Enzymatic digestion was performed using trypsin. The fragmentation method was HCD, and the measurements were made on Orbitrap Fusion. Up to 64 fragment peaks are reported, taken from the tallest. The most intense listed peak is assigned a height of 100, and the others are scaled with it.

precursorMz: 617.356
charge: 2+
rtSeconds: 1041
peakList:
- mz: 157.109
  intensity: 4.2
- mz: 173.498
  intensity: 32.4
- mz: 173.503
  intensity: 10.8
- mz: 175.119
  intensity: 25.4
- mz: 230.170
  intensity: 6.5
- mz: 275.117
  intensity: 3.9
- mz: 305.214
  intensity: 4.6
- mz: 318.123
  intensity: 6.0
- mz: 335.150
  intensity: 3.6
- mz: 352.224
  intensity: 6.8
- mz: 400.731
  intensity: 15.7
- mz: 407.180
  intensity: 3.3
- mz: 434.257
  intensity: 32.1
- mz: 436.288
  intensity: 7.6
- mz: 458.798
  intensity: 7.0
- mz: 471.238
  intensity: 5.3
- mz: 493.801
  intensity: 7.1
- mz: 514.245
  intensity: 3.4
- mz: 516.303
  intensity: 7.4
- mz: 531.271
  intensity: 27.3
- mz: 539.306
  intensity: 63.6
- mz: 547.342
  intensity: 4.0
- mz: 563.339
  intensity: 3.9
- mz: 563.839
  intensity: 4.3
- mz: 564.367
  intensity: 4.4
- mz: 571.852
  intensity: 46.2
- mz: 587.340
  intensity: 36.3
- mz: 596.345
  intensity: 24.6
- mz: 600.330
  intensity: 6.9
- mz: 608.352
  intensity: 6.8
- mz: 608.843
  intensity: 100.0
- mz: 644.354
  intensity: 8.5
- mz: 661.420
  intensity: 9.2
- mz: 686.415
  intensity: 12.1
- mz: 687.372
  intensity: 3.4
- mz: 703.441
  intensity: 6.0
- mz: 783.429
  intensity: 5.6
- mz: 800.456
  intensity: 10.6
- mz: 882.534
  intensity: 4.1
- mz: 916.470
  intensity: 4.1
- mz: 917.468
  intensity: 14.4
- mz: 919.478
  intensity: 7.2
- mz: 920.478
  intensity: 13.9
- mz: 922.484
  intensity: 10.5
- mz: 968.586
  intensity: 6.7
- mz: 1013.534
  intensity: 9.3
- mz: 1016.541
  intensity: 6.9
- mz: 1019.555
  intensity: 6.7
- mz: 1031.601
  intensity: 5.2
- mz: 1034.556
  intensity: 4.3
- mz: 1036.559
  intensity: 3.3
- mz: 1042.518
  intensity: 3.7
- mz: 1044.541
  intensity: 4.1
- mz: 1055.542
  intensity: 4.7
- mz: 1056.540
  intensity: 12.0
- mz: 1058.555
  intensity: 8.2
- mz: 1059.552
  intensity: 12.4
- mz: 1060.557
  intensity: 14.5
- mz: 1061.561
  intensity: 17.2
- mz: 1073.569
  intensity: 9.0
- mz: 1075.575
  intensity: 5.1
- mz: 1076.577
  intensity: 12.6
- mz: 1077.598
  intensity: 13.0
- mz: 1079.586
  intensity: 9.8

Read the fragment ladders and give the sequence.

Precursor m/z = 617.356, charge = 2+, neutral mass = 1232.697 Da.

y ions read from the C-terminal end; the starting point is water plus a proton (19.018):
y1 175.119: +156.101 = R
y2 335.150: +160.031 = C(+57.02)
y4 531.271: +196.121 = possibly P + V
y5 687.372: +156.101 = R
y6 800.456: +113.084 = L/I
What remains between the final y ion and the whole peptide (MH+)? 433.25 = E with the terminal +304.21

The b ions, taken from the N-terminus, build up from a proton (1.007):
b1 434.257: +433.250 = E with the terminal +304.21
b2 547.342: +113.085 = L/I
b3 703.441: +156.099 = R

Sequence with mass gaps: (+304.21)-ELR[196.121]C(+57.02)R. I and L are not distinguished.

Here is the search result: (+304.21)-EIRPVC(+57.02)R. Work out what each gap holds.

196.121: PV, 196.121 by calculation
Total: 1232.698 Da calculated, 1232.697 Da from the precursor.

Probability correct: 0.95
Matched peaks: y1-H2O (157.109) | y1 (175.119) | intact tag (305.214) | y2-NH3 (318.123) | y2 (335.150) | y6^2+ (400.731) | b1 (434.257) | y4-NH3 (514.245) | y4 (531.271) | b2 (547.342) | precursor-H2O^2+ (608.352) | precursor-NH3^2+ (608.843) | b3-NH3 (686.415) | y5 (687.372) | b3 (703.441) | y6-NH3 (783.429) | y6 (800.456) | b5-NH3 (882.534)